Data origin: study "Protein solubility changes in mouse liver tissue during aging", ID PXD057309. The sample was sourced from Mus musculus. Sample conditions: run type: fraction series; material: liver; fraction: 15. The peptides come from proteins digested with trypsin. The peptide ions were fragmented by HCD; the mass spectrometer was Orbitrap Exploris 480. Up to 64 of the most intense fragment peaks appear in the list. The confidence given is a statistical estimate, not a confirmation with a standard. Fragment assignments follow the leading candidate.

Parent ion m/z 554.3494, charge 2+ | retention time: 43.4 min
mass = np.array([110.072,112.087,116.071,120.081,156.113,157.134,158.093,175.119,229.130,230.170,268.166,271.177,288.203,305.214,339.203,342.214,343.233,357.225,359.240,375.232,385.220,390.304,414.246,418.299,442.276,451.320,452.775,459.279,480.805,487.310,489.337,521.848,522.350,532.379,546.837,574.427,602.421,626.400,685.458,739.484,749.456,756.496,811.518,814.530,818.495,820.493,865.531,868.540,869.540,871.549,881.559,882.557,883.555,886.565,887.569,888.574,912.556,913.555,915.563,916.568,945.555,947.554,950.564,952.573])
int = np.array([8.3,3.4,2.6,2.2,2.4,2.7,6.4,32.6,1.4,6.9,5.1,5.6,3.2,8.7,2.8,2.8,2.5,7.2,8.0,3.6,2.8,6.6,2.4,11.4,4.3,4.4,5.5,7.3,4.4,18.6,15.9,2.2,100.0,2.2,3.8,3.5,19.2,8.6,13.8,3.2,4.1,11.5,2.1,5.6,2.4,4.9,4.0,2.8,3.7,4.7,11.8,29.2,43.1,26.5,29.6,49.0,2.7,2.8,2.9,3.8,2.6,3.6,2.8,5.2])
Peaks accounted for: 175.119 -> y(1) +R, 288.203 -> y(2) +L, 359.240 -> y(3) +A, 418.299 -> b(1) +(tmtpro)-L, 489.337 -> b(2) +A, 602.421 -> b(3) +L, 749.456 -> b(4) +M(ox), 820.493 -> b(5) +A, 158.093 -> y(1)-NH3, 271.177 -> y(2)-NH3, 342.214 -> y(3)-NH3, 442.276 -> y(4)-CH4SO, 626.400 -> y(6)-CH4SO, 685.458 -> b(4)-CH4SO, 756.496 -> b(5)-CH4SO, 915.563 -> b(6)-H2O, 390.304 -> a(1), 574.427 -> a(3), 522.350 -> prec-CH4SO²⁺, 112.087 -> imm. R-NH3, 305.214 -> intact tag
Suggested sequence: (tmtpro)-LALM(ox)ALR - 99%
Mods: a TMTpro tag on the N-terminus and oxidation on M4
Monoisotopic mass: 1106.6806 Da
Mass error: +3.3 ppm
Backbone bonds with an ion: 6 of 6
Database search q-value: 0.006
Measured neutral mass: 1106.684 Da